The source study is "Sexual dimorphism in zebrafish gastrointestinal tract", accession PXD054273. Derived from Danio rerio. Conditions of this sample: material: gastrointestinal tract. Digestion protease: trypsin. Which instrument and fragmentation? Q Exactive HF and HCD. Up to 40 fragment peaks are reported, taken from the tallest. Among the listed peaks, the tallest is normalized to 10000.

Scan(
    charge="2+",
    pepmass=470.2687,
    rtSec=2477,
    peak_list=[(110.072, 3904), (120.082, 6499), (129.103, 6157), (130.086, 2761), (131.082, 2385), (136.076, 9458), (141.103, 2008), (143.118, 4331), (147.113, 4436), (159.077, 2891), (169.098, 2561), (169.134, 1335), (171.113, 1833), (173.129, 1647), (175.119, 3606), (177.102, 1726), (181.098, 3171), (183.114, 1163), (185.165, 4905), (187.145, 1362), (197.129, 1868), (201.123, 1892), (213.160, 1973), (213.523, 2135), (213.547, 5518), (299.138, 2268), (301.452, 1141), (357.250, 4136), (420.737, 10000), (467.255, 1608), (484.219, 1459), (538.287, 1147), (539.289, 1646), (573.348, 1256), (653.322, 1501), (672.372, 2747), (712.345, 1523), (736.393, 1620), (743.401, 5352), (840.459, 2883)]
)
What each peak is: 147.113 (y1 +K); 357.250 (y3 +PL); 672.372 (y5 +WE); 840.459 (y7 +PA); 420.737 (y7²⁺); 197.129 (b2 +VP); 129.103 (y1-H2O); 130.086 (y1-NH3); 169.134 (a2); 484.219 (int(PAWE))
Peptide matches: {"VPAWEPLK": "95%"}
Mods: none
Formula: C46H70N10O11
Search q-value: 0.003
Taxon: Danio rerio
Measured neutral mass: 938.523 Da